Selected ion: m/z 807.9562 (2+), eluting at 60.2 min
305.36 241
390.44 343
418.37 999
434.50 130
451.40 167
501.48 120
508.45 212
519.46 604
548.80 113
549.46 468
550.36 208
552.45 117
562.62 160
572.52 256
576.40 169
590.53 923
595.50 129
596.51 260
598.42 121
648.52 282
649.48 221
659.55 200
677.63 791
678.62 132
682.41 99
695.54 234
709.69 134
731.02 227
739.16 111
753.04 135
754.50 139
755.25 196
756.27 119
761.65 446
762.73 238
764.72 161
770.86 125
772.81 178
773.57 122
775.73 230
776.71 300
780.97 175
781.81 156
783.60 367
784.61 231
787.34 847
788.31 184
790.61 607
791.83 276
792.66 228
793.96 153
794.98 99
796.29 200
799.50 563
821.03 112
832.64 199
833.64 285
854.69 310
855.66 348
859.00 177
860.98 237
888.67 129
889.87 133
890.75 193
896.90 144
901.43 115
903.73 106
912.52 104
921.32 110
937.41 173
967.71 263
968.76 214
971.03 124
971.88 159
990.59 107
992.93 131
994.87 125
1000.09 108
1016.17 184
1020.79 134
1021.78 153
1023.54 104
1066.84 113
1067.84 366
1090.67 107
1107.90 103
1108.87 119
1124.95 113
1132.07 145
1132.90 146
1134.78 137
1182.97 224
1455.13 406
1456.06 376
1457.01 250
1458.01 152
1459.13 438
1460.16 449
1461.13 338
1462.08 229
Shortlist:
  [TMTpro]-EDVLAGMSGK[TMTpro]: very strong
Mods: a TMTpro tag on the N-terminus and a TMTpro tag on K10; Elemental formula: C57[13C]14H121N13[15N]4O22S; Monoisotopic mass: 1613.8944 Da; Mass error: +2.1 ppm; Bond coverage: 8 of 9; Source protein: DNA topoisomerase 2-beta (TOP2B, Q02880); Residues whose order the peaks leave open: G6-M7
Peak identities:
434.50	b1
451.40	y1
508.45	y2
549.46	b2
550.36	b2 isotope
595.50	y3
648.52	b3
761.65	b4
762.73	b4 isotope
783.60	y5
784.61	y5 isotope
832.64	b5
854.69	y6
967.71	y7
1020.79	b7
1066.84	y8

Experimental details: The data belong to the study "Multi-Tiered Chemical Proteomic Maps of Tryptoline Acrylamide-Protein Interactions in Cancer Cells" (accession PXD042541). organism=Homo sapiens. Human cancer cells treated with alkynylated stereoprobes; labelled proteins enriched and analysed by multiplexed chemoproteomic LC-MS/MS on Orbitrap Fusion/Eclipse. Peptides were generated by digestion with trypsin. These are CID spectra. Low-resolution MS/MS; allow 0.5 m/z on fragment masses.